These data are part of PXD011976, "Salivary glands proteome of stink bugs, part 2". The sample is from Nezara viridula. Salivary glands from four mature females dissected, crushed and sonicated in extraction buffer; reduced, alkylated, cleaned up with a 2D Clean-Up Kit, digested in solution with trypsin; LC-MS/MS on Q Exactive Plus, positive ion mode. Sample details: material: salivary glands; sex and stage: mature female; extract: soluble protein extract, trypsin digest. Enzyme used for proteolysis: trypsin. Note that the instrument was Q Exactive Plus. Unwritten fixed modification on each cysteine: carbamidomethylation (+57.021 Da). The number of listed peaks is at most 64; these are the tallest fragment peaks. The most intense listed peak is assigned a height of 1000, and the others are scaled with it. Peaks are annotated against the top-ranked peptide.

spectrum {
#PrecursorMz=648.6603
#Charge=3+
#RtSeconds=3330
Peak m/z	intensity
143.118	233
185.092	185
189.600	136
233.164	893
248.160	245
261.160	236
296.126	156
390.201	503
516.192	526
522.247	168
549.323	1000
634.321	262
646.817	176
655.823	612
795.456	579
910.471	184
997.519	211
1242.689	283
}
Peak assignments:
ion	m/z
y2 +TK	248.160
y5 +STL	549.323
y7 +FV	795.456
y8 +D	910.471
y9 +S	997.519
y12^2+ +PSE	655.823
b2 +FL	261.160
b3 +E	390.201
b5 +ML	634.321
y12-H2O^2+	646.817
a2	233.164
internal PS	185.092
internal PSESD	516.192
Peptide: FLEMLPSESDFVSTLTK (0.99)
PTMs: none
Theoretical neutral mass: 1942.9598 Da
Bond coverage: 8 of 16
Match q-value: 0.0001
From protein: AP complex subunit beta (NEZAVI_LOCUS11717, A0A9P0MS76)
Protein positions: 267-283
Species: Nezara viridula
Residues whose order the peaks leave open: F1-L2, M4-L5, P6-E8, F11-V12, S13-L15, T16-K17